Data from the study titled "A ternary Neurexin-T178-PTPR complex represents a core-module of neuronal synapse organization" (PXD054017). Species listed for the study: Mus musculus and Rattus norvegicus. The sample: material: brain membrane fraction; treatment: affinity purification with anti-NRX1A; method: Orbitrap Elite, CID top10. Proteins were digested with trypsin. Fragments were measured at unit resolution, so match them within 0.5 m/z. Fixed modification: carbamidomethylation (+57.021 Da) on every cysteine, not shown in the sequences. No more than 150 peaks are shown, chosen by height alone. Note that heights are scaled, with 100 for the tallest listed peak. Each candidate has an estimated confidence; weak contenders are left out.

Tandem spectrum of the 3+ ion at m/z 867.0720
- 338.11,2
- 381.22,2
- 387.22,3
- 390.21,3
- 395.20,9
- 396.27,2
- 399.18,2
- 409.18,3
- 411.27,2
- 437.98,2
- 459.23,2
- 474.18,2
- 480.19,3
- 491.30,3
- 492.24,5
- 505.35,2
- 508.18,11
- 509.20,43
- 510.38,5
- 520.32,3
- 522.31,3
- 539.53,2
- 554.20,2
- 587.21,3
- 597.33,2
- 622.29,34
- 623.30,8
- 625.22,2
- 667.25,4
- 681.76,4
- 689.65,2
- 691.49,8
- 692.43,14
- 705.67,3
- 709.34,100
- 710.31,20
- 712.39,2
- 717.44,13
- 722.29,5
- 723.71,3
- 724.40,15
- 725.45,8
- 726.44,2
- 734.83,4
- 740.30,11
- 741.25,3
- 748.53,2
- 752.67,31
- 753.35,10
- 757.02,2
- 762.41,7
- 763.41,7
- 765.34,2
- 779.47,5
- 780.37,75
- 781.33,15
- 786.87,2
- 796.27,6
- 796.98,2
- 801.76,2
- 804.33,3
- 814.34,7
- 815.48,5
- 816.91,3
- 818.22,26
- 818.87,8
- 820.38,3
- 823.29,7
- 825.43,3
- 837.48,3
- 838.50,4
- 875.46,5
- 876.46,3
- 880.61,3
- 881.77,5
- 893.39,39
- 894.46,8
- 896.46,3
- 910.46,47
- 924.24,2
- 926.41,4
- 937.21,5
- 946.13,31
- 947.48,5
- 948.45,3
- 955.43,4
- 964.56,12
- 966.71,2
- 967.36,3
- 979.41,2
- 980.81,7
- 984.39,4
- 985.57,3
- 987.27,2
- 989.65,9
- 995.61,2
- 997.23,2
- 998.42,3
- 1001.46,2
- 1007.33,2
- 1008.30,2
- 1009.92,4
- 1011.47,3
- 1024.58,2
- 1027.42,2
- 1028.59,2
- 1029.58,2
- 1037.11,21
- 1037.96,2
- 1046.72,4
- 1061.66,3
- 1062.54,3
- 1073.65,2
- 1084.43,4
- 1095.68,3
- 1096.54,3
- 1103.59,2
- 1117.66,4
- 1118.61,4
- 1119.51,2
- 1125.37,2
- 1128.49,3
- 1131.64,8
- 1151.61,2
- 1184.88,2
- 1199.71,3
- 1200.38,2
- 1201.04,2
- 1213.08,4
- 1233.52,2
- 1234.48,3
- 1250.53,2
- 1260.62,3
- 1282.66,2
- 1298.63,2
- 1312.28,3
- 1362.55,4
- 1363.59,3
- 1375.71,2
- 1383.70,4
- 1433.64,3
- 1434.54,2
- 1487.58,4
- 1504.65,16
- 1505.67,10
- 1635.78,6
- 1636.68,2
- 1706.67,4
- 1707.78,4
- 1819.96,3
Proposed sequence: GFGFVTMTNYDEAAMAIASLNGYR [99%]
Modifications: none; Chemical formula: C115H171N29O36S2; Error: +2.3 ppm; Backbone bonds with an ion: 16 of 23; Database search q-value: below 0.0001; Observed mass: 2598.194 Da; Residues whose order the peaks leave open: G1-F4, T6-M7, T8-N9, Y10-D11, Y23-R24
Peaks accounted for: 709.34 = y6 | 780.37 = y7 | 910.46 = b17 2+ | 509.20 = y4 | 893.39 = y8 | 622.29 = y5 | 752.67 = b14 2+ | 946.13 = b18 2+ | 818.22 = b15 2+ | 1037.11 = b20-H2O 2+ | 710.31 = y6 iso1 | 1504.65 = b14 | 781.33 = y7 iso1 | 717.44 = b13 2+ | 964.56 = y9 | 740.30 = b7 | 508.18 = b5 | 1505.67 = b14 iso1 | 395.20 = y3 | 989.65 = b19 2+ | 894.46 = y8 iso1 | 623.30 = y5 iso1 | 722.29 = b7-H2O | 875.46 = y8-H2O | 947.48 = y9-NH3 | 510.38 = y4 iso1 | 492.24 = y4-NH3 | 1706.67 = b16 | 1362.55 = b12 | 955.43 = b9 | 1707.78 = b16 iso1 | 409.18 = b4 | 1433.64 = b13 | 1363.59 = b12 iso1 | 948.45 = y9-NH3 iso1 | 1233.52 = b11 | 396.27 = y3 iso1 | 338.11 = y2 | 1434.54 = b13 iso1